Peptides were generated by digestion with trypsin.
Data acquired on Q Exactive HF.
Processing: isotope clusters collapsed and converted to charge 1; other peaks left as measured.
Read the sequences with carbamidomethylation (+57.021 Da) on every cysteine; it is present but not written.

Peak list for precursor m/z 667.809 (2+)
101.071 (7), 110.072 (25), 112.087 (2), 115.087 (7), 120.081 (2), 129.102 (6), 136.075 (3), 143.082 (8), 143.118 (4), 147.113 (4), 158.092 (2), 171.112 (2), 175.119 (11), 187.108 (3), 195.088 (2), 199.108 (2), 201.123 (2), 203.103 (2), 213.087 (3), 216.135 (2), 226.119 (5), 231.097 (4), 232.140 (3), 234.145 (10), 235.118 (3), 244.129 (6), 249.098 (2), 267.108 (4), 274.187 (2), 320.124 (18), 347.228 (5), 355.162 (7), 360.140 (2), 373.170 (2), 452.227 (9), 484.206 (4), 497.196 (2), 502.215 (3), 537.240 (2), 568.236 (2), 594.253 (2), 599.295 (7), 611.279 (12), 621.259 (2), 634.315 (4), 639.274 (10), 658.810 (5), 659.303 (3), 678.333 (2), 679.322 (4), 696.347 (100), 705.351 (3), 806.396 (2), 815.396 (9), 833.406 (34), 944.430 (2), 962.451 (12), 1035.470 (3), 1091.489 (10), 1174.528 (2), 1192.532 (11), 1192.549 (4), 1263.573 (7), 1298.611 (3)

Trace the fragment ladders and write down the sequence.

The 2+ precursor at m/z 667.809 corresponds to a neutral mass of 1333.603 Da.

y fragments, read from the C-terminus, starting with one water and one proton (19.018):
y1 175.119: +156.101 = R
y2 232.140: +57.021 = G
y4 452.227: +220.087 = a gap consistent with G + Y
y5 599.295: +147.068 = F
y6 696.347: +97.052 = P
y7 833.406: +137.059 = H
y8 962.451: +129.045 = E
y9 1091.489: +129.038 = E
y10 1192.532: +101.043 = T
y11 1263.573: +71.041 = A
Gap from the last y ion to MH+: 71.04 = A

b series read N-terminus first; origin at a proton (1.007):
b2 143.082: +142.075 = tentatively A + A
b3 244.129: +101.047 = T
b4 373.170: +129.041 = E
b5 502.215: +129.045 = E
b6 639.274: +137.059 = H

Sequence with mass gaps: AATEEHPF[220.087 Da]GR.

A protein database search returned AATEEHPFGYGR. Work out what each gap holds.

220.087: GY, 220.085 by calculation
Calculated mass 1333.605 Da; observed 1333.603 Da.

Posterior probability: 99%
Fragment matches:
110.072  imm. H
112.087  imm. R-NH3
115.087  a2
120.081  imm. F
136.075  imm. Y
143.082  b2
158.092  y1-NH3
175.119  y1
203.103  TE-CO internal
213.087  TE-H2O internal
216.135  a3
226.119  b3-H2O
231.097  TE internal
232.140  y2
235.118  HP internal
244.129  b3
249.098  EH-H2O internal
267.108  EH internal
355.162  b4-H2O
360.140  TEE internal
373.170  b4
452.227  y4
484.206  b5-H2O
497.196  TEEH internal
502.215  b5
537.240  y9-H2O^2
599.295  y5
611.279  a6
621.259  b6-H2O
639.274  b6
658.810  parent-H2O^2
659.303  parent-NH3^2
679.322  y6-NH3
696.347  y6
833.406  y7
944.430  y8-H2O
962.451  y8
1091.489  y9
1174.528  y10-H2O
1192.532  y10
1263.573  y11